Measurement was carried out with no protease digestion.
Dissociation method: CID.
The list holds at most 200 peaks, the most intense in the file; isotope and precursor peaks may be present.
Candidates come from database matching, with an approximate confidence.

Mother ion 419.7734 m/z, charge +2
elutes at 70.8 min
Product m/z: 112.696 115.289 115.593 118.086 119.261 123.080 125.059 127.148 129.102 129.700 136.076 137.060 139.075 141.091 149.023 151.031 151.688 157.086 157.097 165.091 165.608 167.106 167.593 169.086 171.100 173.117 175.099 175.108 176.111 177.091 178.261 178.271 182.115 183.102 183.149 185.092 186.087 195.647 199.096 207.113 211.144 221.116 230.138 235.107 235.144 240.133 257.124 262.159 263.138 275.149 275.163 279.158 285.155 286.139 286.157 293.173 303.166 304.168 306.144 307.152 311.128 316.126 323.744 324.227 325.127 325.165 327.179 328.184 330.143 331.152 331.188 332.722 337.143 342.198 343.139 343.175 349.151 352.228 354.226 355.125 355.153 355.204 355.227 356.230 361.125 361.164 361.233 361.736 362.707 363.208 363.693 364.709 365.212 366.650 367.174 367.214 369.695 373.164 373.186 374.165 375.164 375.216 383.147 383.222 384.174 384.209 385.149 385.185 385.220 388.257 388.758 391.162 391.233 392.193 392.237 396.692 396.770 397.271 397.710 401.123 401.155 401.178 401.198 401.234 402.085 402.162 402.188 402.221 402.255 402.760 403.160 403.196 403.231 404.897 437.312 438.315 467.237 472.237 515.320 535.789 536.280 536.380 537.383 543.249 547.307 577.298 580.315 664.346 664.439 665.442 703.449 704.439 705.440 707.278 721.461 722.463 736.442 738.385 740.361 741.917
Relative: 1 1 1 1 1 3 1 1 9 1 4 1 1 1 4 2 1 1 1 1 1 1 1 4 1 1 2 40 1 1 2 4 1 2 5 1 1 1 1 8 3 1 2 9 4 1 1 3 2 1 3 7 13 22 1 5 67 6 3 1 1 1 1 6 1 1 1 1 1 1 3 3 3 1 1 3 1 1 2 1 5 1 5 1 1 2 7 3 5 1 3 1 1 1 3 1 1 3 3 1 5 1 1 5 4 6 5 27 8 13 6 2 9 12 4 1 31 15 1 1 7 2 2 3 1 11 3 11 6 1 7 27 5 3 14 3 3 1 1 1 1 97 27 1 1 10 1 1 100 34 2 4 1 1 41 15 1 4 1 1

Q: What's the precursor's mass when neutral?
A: 837.532 Da, where the mass equals 2 times (m/z − 1.00728).

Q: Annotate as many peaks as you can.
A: 118.086 y1, 157.097 y2-H2O, 175.108 y2, 176.111 y2 M+1, 183.149 a2, 186.087 int(QG), 211.144 b2, 285.155 y3-H2O, 286.139 y3-NH3, 286.157 y3-H2O M+1, 303.166 y3, 304.168 y3 M+1, 324.227 b3, 437.312 b4, 438.315 b4 M+1, 515.320 y5, 536.380 b5, 537.383 b5 M+1, 664.439 b6, 665.442 b6 M+1, 703.449 b7-H2O, 704.439 b7-NH3, 705.440 b7-NH3 M+1, 721.461 b7, 722.463 b7 M+1

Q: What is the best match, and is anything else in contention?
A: {"IPLLVQGV": "almost certain"}

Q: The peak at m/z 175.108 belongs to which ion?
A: The ion y2 gives the peak at m/z 175.108; it corresponds to the last 2 residues (GV), charge 1+.